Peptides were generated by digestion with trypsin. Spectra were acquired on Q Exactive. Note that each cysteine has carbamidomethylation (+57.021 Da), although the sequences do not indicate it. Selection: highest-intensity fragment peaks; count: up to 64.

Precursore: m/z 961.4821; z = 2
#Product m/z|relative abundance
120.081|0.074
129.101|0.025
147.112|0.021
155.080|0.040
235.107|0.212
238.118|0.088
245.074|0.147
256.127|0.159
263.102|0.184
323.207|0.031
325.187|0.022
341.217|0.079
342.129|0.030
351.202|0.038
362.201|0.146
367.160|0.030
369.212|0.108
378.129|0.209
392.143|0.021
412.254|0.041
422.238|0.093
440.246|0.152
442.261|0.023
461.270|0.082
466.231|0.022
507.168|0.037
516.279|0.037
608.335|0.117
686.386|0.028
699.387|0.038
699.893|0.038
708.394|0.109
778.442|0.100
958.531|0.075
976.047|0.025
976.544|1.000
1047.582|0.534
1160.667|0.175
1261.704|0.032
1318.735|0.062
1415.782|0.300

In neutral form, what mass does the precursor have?
1920.950 Da, obtained as 2 × (m/z − 1.00728).

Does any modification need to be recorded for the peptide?
No modification to report.

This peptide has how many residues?
Residues: 19.

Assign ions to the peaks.
120.08 → immonium F
129.10 → y1-H2O+
147.11 → y1+
155.08 → internal PG
235.11 → a2+
238.12 → internal PGT-H2O
245.07 → internal DE
256.13 → internal PGT
263.10 → b2+
342.13 → internal DEP
362.20 → y4+
369.21 → internal PGTL
378.13 → b3+
392.14 → internal FDE
440.25 → y9++
461.27 → y5+
507.17 → b4+
516.28 → internal PTGLF
608.34 → y6+
699.39 → y15-H2O++
699.89 → y15-H2O++ isotope
708.39 → y15++
778.44 → y8+
958.53 → y10-H2O+
976.54 → y10+
1047.58 → y11+
1160.67 → y12+
1261.70 → y13+
1318.74 → y14+
1415.78 → y15+

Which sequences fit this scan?
1. DFDEPGTLAPTGLFVGGTK (confidence 0.99)

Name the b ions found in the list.
b2, b3 and b4.

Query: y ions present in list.
y1, y4, y5, y6, y8, y9, y10, y11, y12, y13, y14 and y15.

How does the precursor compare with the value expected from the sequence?
The error is +1.4 ppm relative to the theoretical m/z of 961.4807.